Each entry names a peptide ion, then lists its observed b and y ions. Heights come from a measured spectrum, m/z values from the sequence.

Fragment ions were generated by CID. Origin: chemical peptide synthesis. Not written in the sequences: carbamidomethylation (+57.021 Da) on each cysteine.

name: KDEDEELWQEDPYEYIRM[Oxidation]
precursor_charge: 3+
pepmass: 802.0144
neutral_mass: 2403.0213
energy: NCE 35
moz: [244.129, 244.603, 299.655, 309.124, 322.154, 364.176, 373.172, 373.646, 430.188, 435.238, 445.707, 488.199, 494.234, 523.227, 551.747, 587.257, 598.302, 616.269, 617.241, 651.778, 680.298, 709.291, 727.344, 746.284, 757.818, 773.338, 829.880, 839.349, 859.368, 890.408, 894.401, 903.871, 958.922, 985.402, 987.460, 1016.436, 1041.944, 1045.447, 1080.957, 1102.487, 1119.995, 1138.470, 1173.506, 1231.530, 1302.548, 1359.589, 1417.575]
height: [2.00, 1.00, 3.00, 3.00, 27.00, 2.00, 7.00, 3.00, 2.00, 18.01, 2.00, 5.00, 72.02, 7.00, 17.00, 14.00, 36.01, 7.00, 13.00, 26.00, 50.00, 66.99, 100.00, 25.00, 11.00, 49.00, 5.00, 15.00, 50.98, 23.00, 7.00, 37.99, 2.00, 21.00, 71.00, 1.00, 58.01, 47.00, 2.00, 27.00, 58.01, 6.00, 8.00, 15.00, 10.00, 4.00, 24.00]
ion: ["b2", "b4(2+)", "y4(2+)", "b5(2+)", "y2", "y5(2+)", "b3", "b6(2+)", "b7(2+)", "y3", "y6(2+)", "b4", "y7(2+)", "b8(2+)", "y8(2+)", "b9(2+)", "y4", "y9(2+)", "b5", "b10(2+)", "y10(2+)", "b11(2+)", "y5", "b6", "b12(2+)", "y11(2+)", "y12(2+)", "b13(2+)", "b7", "y6", "y13(2+)", "b14(2+)", "y14(2+)", "b15(2+)", "y7", "y15(2+)", "b16(2+)", "b8", "y16(2+)", "y8", "b17(2+)", "y17(2+)", "b9", "y9", "b10", "y10", "b11"]

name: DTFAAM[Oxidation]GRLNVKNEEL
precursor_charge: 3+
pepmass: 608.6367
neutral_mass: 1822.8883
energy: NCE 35
moz: [217.082, 261.145, 364.150, 433.695, 435.187, 479.764, 490.237, 504.230, 506.225, 547.258, 586.325, 596.793, 632.325, 653.260, 659.843, 660.840, 695.361, 710.281, 717.862, 731.393, 782.383, 804.414, 845.436, 846.904, 866.383, 958.520, 979.467, 1192.578]
height: [6.00, 1.00, 6.00, 4.00, 10.00, 2.00, 4.00, 2.00, 4.00, 7.00, 28.00, 33.01, 7.00, 4.00, 18.01, 13.00, 45.00, 1.00, 1.00, 97.02, 9.00, 100.00, 4.00, 68.02, 1.00, 3.00, 1.00, 1.00]
ion: ["b2", "y2", "b3", "b8(2+)", "b4", "y8(2+)", "b9(2+)", "y4", "b5", "b10(2+)", "y10(2+)", "b11(2+)", "y5", "b6", "y11(2+)", "b12(2+)", "y12(2+)", "b7", "b13(2+)", "y6", "b14(2+)", "y14(2+)", "y7", "b15(2+)", "b8", "y8", "b9", "b11"]

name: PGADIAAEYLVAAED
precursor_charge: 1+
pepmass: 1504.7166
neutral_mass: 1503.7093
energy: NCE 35
moz: [454.230, 525.267, 596.304, 617.314, 725.346, 780.377, 888.410, 909.420, 1001.494, 1100.562, 1171.599, 1242.636, 1350.642, 1371.679, 1407.664]
height: [3.00, 6.00, 7.00, 2.00, 25.00, 2.00, 28.00, 2.00, 58.98, 100.00, 77.98, 73.00, 3.00, 70.02, 2.00]
ion: ["b5", "b6", "b7", "y6", "b8", "y7", "b9", "y8", "b10", "b11", "b12", "b13", "y13", "b14", "y14"]

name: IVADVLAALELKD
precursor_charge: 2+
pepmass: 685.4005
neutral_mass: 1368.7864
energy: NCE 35
moz: [213.160, 262.140, 284.197, 375.224, 399.224, 436.758, 486.292, 498.292, 504.266, 543.806, 579.324, 611.376, 617.350, 618.882, 628.858, 753.451, 759.425, 866.535, 872.509, 971.577, 995.577, 1086.604, 1108.661, 1157.641, 1236.756, 1256.710]
height: [5.48, 12.33, 6.85, 10.96, 8.22, 2.74, 5.48, 32.89, 30.13, 2.74, 8.22, 41.09, 32.89, 100.00, 28.76, 42.46, 16.44, 53.42, 21.92, 9.59, 31.52, 6.85, 98.63, 23.29, 4.11, 2.74]
ion: ["b2", "y2", "b3", "y3", "b4", "y8(2+)", "y9(2+)", "b5", "y4", "y10(2+)", "y11(2+)", "b6", "y5", "b12(2+)", "y12(2+)", "b8", "y7", "b9", "y8", "y9", "b10", "y10", "b11", "y11", "b12", "y12"]

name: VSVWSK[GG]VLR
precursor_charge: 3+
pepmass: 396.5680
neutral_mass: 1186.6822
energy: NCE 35
moz: [175.119, 187.108, 286.176, 288.203, 315.208, 358.724, 387.271, 401.216, 450.751, 451.764, 472.255, 501.298, 507.293, 544.814, 559.287, 629.409, 716.441, 801.425, 902.521]
height: [13.00, 26.00, 10.00, 34.01, 23.00, 68.02, 64.01, 1.00, 4.00, 66.02, 18.01, 100.00, 2.00, 73.00, 3.00, 3.00, 12.00, 2.00, 2.00]
ion: ["y1", "b2", "b3", "y2", "y4(2+)", "y5(2+)", "y3", "b6(2+)", "b7(2+)", "y6(2+)", "b4", "y7(2+)", "b8(2+)", "y8(2+)", "b5", "y4", "y5", "b6", "y6"]

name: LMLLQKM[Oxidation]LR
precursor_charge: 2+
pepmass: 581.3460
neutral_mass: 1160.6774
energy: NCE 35
moz: [175.119, 245.132, 288.203, 346.200, 358.216, 402.742, 435.238, 459.284, 471.300, 494.290, 524.804, 563.333, 599.359, 691.392, 727.453, 804.476, 874.489, 917.560, 987.573, 1048.601]
height: [2.00, 39.99, 2.00, 3.00, 37.99, 13.00, 4.00, 100.00, 14.00, 8.00, 68.02, 62.01, 3.00, 60.99, 2.00, 46.00, 2.00, 40.99, 2.00, 1.00]
ion: ["y1", "b2", "y2", "y5(2+)", "b3", "y6(2+)", "y3", "y7(2+)", "b4", "b8(2+)", "y8(2+)", "y4", "b5", "y5", "b6", "y6", "b7", "y7", "b8", "y8"]

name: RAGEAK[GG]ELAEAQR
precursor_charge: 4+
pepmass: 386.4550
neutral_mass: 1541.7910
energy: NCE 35
moz: [175.119, 187.611, 207.608, 228.146, 243.127, 252.132, 285.167, 286.147, 287.651, 303.178, 323.842, 344.193, 347.521, 353.524, 364.196, 374.215, 377.204, 390.535, 408.714, 414.210, 420.218, 428.717, 439.225, 456.900, 462.904, 485.247, 503.257, 520.778, 529.783, 565.302, 574.294, 585.299, 620.818, 684.847]
height: [10.00, 10.00, 5.00, 4.00, 18.99, 11.00, 14.00, 8.00, 16.00, 23.00, 18.01, 6.00, 79.00, 5.00, 27.00, 60.99, 37.01, 2.00, 10.00, 30.00, 9.00, 28.00, 2.00, 3.00, 6.00, 93.02, 56.98, 100.00, 17.00, 12.00, 6.00, 45.00, 2.00, 1.00]
ion: ["y1", "y3(2+)", "b4(2+)", "b2", "b5(2+)", "y4(2+)", "b3", "b7(3+)", "y5(2+)", "y2", "b8(3+)", "y6(2+)", "b9(3+)", "y8(3+)", "b6(2+)", "y3", "y9(3+)", "b10(3+)", "y7(2+)", "b4", "y10(3+)", "b7(2+)", "y11(3+)", "b12(3+)", "y12(3+)", "b5", "y4", "b9(2+)", "y8(2+)", "y9(2+)", "y5", "b10(2+)", "b11(2+)", "b12(2+)"]

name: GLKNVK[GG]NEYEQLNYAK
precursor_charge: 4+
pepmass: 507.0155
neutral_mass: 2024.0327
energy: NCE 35
moz: [171.113, 218.150, 248.132, 290.171, 299.208, 304.674, 333.186, 368.703, 377.732, 381.213, 387.540, 413.251, 430.554, 433.224, 434.754, 473.241, 495.256, 499.275, 512.319, 514.756, 538.270, 548.950, 576.285, 579.277, 580.807, 603.304, 608.340, 618.983, 636.299, 645.328, 656.678, 709.357, 736.399, 757.368, 765.899, 822.921, 865.441, 904.452]
height: [3.00, 4.00, 2.00, 1.00, 1.00, 9.00, 1.00, 13.00, 28.00, 15.00, 4.00, 3.00, 29.00, 4.00, 7.00, 50.98, 77.00, 20.00, 6.00, 2.00, 2.00, 5.00, 1.00, 3.00, 17.00, 7.00, 39.99, 27.00, 18.01, 39.99, 1.00, 100.00, 15.00, 4.00, 3.00, 7.00, 2.00, 2.00]
ion: ["b2", "y2", "y4(2+)", "b7(3+)", "b3", "y5(2+)", "b8(3+)", "y6(2+)", "b6(2+)", "y3", "b9(3+)", "b4", "b10(3+)", "y7(2+)", "b7(2+)", "b11(3+)", "y4", "b8(2+)", "b5", "y8(2+)", "y12(3+)", "b13(3+)", "y13(3+)", "y9(2+)", "b9(2+)", "b14(3+)", "y5", "y14(3+)", "y10(2+)", "b10(2+)", "y15(3+)", "b11(2+)", "y6", "y11(2+)", "b12(2+)", "b13(2+)", "y7", "b14(2+)"]

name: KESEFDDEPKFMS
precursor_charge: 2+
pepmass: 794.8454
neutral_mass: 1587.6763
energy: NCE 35
moz: [237.090, 258.145, 345.177, 369.678, 384.159, 474.219, 484.705, 512.254, 539.222, 558.239, 603.270, 609.307, 621.288, 622.761, 666.277, 676.804, 730.798, 736.315, 738.349, 742.324, 851.342, 853.376, 968.403, 980.384, 1077.437, 1115.471, 1205.532, 1244.514, 1331.546, 1352.600, 1460.589]
height: [1.00, 2.00, 2.00, 1.00, 3.00, 4.00, 4.00, 5.00, 3.00, 1.00, 8.00, 40.99, 8.00, 1.00, 2.00, 58.01, 6.00, 27.00, 23.00, 100.00, 42.99, 16.00, 6.00, 71.00, 6.00, 7.00, 28.00, 2.00, 8.00, 3.00, 9.00]
ion: ["y2", "b2", "b3", "y6(2+)", "y3", "b4", "y8(2+)", "y4", "b9(2+)", "y9(2+)", "b10(2+)", "y5", "b5", "y10(2+)", "y11(2+)", "b11(2+)", "y12(2+)", "b6", "y6", "b12(2+)", "b7", "y7", "y8", "b8", "b9", "y9", "b10", "y10", "y11", "b11", "y12"]